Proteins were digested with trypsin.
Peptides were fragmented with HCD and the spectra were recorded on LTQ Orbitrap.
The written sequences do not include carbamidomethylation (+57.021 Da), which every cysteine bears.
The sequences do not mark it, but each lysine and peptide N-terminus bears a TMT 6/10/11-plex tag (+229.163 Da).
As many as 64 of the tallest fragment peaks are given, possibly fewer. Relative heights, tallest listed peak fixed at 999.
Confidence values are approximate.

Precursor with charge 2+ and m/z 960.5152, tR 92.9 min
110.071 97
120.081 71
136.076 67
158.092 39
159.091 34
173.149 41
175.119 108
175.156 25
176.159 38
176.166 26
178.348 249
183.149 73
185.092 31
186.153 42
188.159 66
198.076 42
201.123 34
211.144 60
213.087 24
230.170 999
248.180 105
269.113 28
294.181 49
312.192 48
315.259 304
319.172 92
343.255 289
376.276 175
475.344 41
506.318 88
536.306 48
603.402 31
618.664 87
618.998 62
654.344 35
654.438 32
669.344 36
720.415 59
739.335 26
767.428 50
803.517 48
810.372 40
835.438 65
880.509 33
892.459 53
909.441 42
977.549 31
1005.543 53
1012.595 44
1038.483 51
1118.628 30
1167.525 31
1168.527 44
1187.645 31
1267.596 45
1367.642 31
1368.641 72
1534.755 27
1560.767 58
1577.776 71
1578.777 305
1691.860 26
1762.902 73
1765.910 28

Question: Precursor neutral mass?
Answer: The calculation (m/z − 1.00728) × 2 returns 1919.016 Da.

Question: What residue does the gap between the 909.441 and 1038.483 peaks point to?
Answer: Observed difference: 129.042. Matching residue: glutamate (E). Residue mass: 129.043.

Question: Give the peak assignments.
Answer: immonium F at 120.081, y1-NH3 at 158.092, y1 at 175.119, tag ion at 230.170, internal PLT-H2O at 294.181, internal PLT at 312.192, a1 at 315.259, y3 at 319.172, b1 at 343.255, b4 at 654.438, internal PLTVEE at 669.344, y7 at 739.335, y8 at 810.372, y9 at 909.441, y10 at 1038.483, y11 at 1167.525, y11 isotope at 1168.527, y13 at 1367.642, y15 at 1577.776

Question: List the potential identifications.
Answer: LPLTVEEVASFGEGSR
Match confidence: confident

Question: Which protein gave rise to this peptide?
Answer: FYVE and coiled-coil domain-containing protein 1 (Fyco1, Q8VDC1, Mus musculus), residues 1309 to 1324.

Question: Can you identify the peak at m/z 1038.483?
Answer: The signal at m/z 1038.483 corresponds to y10, namely the last 10 residues (EVASFGEGSR), charge 1+.